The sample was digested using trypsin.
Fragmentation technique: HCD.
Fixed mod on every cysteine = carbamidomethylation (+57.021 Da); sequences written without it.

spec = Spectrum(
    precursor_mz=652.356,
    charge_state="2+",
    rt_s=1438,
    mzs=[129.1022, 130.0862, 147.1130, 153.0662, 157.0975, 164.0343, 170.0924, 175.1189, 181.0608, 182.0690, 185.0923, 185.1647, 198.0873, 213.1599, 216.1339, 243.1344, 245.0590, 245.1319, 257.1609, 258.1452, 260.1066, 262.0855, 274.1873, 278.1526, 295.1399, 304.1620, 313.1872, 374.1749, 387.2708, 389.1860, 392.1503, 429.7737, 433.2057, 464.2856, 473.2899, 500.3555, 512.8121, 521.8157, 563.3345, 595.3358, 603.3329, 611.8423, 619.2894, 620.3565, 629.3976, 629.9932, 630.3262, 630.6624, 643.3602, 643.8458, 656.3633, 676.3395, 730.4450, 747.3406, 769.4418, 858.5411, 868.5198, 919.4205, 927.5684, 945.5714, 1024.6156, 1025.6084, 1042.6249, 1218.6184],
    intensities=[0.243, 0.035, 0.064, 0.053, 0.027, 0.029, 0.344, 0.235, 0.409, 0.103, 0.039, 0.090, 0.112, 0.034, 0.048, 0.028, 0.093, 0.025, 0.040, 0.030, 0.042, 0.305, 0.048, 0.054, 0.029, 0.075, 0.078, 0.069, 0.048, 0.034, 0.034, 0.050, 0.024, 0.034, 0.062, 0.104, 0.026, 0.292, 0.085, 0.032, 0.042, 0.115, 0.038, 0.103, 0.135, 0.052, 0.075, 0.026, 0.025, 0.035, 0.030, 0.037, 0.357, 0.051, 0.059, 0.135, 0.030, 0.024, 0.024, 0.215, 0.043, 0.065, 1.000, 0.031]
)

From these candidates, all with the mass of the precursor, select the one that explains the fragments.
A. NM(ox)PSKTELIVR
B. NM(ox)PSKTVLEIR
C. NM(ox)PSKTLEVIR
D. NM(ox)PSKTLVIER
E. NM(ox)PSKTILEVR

A = NM(ox)PSKTELIVR.

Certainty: 99%
Peaks accounted for: 157.10 -> int. PS-CO; 175.12 -> y1; 185.09 -> int. PS; 185.16 -> int. IV-CO; 198.09 -> b2-CH4SO; 213.16 -> int. IV; 216.13 -> int. SK; 243.13 -> int. EL; 245.06 -> b2-NH3; 257.16 -> y2-NH3; 262.09 -> b2; 274.19 -> y2; 295.14 -> b3-CH4SO; 313.19 -> int. PSK; 387.27 -> y3; 429.77 -> y7++; 464.29 -> y8-H2O++; 473.29 -> y8++; 500.36 -> y4; 512.81 -> y9-H2O++; 521.82 -> y9++; 563.33 -> y10-CH4SO++; 595.34 -> y10++; 620.36 -> precursor-CH4SO++; 629.40 -> y5; 643.85 -> precursor-NH3++; 656.36 -> int. PSKTEL; 730.45 -> y6; 858.54 -> y7; 927.57 -> y8-H2O; 945.57 -> y8; 1024.62 -> y9-H2O; 1042.62 -> y9